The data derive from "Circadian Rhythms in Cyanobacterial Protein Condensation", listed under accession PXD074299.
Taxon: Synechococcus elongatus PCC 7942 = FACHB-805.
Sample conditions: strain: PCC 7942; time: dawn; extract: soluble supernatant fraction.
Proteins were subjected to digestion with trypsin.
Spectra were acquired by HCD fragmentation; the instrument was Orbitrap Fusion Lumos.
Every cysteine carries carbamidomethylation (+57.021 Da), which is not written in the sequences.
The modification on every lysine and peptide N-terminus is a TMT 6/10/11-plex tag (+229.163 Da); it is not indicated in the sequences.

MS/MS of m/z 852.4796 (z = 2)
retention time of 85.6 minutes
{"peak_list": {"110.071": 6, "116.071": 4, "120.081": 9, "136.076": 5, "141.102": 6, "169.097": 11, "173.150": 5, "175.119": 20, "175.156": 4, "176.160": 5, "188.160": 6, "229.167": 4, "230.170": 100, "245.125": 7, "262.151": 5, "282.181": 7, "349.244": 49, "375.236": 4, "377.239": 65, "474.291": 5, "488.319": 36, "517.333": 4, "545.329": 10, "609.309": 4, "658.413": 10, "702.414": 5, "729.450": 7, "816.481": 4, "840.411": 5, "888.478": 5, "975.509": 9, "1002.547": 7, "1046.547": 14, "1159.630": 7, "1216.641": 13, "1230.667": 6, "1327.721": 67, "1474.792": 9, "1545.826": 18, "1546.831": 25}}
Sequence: FPALASGEVDLLSR
Confidence in the match: confident
Competing matches: nothing close
Cleavages seen: 11 of 13; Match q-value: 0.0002; Protein's organism: Synechococcus elongatus; Measured neutral mass: 1702.945 Da; Order not fixed by the main ion series: G7-E8, V9-D10
Peaks accounted for: imm. F 120.081 | PA-CO internal 141.102 | PA internal 169.097 | y1 175.119 | whole tag 230.170 | y2-NH3 245.125 | y2 262.151 | PAL internal 282.181 | a1 349.244 | y3 375.236 | b1 377.239 | b2 474.291 | y4 488.319 | a3 517.333 | b3 545.329 | b4 658.413 | y6 702.414 | b5 729.450 | b6 816.481 | y8 888.478 | y9 975.509 | b8 1002.547 | y10 1046.547 | y11 1159.630 | b10 1216.641 | y12 1230.667 | y13 1327.721